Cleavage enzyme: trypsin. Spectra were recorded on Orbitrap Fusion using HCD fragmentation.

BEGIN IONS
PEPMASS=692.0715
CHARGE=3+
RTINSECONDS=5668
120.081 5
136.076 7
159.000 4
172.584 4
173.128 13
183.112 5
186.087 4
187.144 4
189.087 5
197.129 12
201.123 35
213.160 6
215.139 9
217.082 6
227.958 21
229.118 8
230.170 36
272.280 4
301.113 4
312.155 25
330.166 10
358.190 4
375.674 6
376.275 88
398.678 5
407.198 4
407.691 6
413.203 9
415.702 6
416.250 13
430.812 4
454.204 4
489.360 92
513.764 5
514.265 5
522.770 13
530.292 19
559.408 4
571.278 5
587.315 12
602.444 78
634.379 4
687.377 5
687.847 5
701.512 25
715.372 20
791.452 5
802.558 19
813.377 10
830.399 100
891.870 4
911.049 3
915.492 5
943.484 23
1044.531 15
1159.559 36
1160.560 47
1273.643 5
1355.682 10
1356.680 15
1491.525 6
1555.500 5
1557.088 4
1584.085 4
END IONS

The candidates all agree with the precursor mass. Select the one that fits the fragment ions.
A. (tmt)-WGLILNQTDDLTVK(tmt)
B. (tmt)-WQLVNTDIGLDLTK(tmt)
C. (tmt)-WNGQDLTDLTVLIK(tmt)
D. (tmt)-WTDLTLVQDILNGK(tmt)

(tmt)-WNGQDLTDLTVLIK(tmt), listed as C. In terms of matched b and y ions, the counts are 2 for A, 2 for B, 13 for C and 2 for D.

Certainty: 0.99
Peak identities: 173.128 = int. TV-CO, 183.112 = int. TV-H2O, 186.087 = int. GQ, 187.144 = int. LT-CO, 189.087 = int. TD-CO, 197.129 = int. LT-H2O, 201.123 = int. TV, 213.160 = int. VL, 215.139 = int. LT, 217.082 = int. TD, 229.118 = int. DL, 230.170 = tag ion, 301.113 = int. GQD, 312.155 = int. DLT-H2O, 330.166 = int. DLT, 376.275 = y1, 416.250 = b1, 489.360 = y2, 530.292 = b2, 587.315 = b3, 602.444 = y3, 687.377 = a4, 701.512 = y4, 715.372 = b4, 802.558 = y5, 813.377 = b5-NH3, 830.399 = b5, 915.492 = a6, 943.484 = b6, 1044.531 = b7, 1159.559 = b8, 1160.560 = b8 isotope, 1355.682 = b10-H2O, 1356.680 = b10-H2O isotope